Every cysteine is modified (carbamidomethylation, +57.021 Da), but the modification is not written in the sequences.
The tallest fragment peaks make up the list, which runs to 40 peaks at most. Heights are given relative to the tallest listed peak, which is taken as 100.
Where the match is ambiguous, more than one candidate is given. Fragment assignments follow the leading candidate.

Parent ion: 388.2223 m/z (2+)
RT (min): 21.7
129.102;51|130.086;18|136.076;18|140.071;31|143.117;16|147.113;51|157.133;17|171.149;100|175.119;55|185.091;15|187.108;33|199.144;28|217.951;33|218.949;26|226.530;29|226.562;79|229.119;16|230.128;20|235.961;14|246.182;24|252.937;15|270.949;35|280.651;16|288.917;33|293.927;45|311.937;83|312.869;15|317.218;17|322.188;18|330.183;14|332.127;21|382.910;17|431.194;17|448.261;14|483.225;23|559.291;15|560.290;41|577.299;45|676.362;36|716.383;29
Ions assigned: a2 = 171.149, y1 = 147.113, y1-18 = 129.102, y5 = 577.299, y6 = 676.362, b2 = 199.144, y2 = 246.182, EMA internal = 332.127, y1-17 = 130.086, VEMA internal = 431.194, y3 = 317.218, y5-18 = 559.291, y4 = 448.261
First choice: VVEMAVK (0.99)
Modified residues: none
Molecular formula: C34H62N8O10S
Error: -1.2 ppm
Intensity explained: 36%
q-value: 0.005
Neutral mass: 774.430 Da

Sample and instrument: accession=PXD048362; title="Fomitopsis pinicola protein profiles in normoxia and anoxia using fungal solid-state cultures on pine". The sample is from Fomitopsis pinicola. Digestion was done with trypsin. The peptides were measured on Orbitrap Exploris 480.